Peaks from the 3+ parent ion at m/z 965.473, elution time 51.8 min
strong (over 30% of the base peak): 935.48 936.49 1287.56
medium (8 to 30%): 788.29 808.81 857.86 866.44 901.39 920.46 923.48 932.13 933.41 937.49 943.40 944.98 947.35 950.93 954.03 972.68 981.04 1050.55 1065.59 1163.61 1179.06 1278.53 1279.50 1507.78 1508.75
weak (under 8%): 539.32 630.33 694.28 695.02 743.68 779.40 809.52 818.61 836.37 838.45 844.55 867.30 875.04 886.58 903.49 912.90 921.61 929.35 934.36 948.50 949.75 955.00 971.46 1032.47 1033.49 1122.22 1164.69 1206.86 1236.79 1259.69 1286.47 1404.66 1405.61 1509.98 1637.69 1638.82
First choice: [Carbamidomethyl]-HKTDLNHENLKGGDDLDPNYVLSSR, very low, 25%; or H[Carbamidomethyl]KTDLNHENLKGGDDLDPNYVLSSR, very low, 20%; or HK[Carbamidomethyl]TDLNHENLKGGDDLDPNYVLSSR, very low, 20%; or HKTD[Carbamidomethyl]LNHENLKGGDDLDPNYVLSSR, very low, 5%
Positional isomers that this scan does not fully resolve.
Precursor neutral mass: 2893.397 Da
Identified fragments (top candidate):
* 935.48 = y8
* 936.49 = y8 isotope
* 1278.53 = y11
* 1507.78 = y14
* 1508.75 = y14 isotope
* 857.86 = b15-NH3++ or b15-H2O++
* 1179.06 = y21++
* 1163.61 = y10
* 1050.55 = y9
* 1279.50 = y11 isotope
* 808.81 = b14++
* 932.13 = y17++
* 1164.69 = y10 isotope
* 630.33 = b10++
* 875.04 = y16++
* 903.49 = b7
* 971.46 = b17-H2O++
* 838.45 = y7
* 1122.22 = y20++
* 1259.69 = b10
* 539.32 = b4

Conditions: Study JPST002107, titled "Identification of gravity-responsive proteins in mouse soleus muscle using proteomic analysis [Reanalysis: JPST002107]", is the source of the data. Species: Mus musculus. Conditions of this sample: strain: C57BL/6J; material: soleus muscle; treatment: hypergravity. The digest was prepared with trypsin. The measurements were made on LTQ Orbitrap Elite. Fragment tolerance: 0.5 m/z.